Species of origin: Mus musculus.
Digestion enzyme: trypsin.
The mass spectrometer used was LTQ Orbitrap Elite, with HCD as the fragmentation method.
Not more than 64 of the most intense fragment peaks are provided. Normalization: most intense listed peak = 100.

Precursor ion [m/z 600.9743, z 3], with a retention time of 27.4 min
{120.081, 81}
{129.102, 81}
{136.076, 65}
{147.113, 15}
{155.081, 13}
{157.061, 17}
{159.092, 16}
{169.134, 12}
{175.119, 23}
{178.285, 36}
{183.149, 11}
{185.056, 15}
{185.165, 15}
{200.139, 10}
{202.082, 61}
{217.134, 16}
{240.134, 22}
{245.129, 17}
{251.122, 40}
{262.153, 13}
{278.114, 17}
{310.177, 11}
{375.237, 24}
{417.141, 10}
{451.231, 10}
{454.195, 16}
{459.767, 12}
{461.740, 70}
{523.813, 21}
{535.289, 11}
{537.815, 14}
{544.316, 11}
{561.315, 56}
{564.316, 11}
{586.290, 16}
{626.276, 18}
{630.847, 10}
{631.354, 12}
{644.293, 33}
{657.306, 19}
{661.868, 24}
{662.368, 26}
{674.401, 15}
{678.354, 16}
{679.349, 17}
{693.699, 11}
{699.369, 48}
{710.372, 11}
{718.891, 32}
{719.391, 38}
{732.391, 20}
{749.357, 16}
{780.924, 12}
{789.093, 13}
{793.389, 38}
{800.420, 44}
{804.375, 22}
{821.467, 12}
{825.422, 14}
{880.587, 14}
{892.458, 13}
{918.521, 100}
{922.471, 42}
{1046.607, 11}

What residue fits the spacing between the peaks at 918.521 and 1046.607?
Gap: 128.086 | Match: lysine (K) | Residue mass: 128.095

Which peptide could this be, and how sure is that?
SNYNFEKPFLWLSR, 0.99

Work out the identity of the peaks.
918.521 y7; 120.081 immonium F; 136.076 immonium Y; 202.082 b2; 561.315 y4; 800.420 y12²⁺; 719.391 y11²⁺ isotope; 718.891 y11²⁺; 662.368 y10²⁺ isotope; 661.868 y10²⁺; 375.237 y3; 175.119 y1; 523.813 y8²⁺; 245.129 y2-NH3; 278.114 internal NY; 159.092 immonium W; 674.401 y5; 185.056 b2-NH3; 262.153 y2; 821.467 y6; 459.767 y7²⁺; 710.372 y11-NH3²⁺; 1046.607 y8

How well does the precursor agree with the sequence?
The m/z calculates to 600.9738, so the error is +0.9 ppm.

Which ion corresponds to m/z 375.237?
Peak at m/z 375.237, assigned y3: the last 3 residues (LSR), charge 1+.

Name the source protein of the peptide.
GTP-binding nuclear protein Ran (1700009N14Rik, Q14AA6), residues 153 to 166.

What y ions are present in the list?
y1, y2, y3, y4, y5, y6, y7, y8, y10, y11 and y12.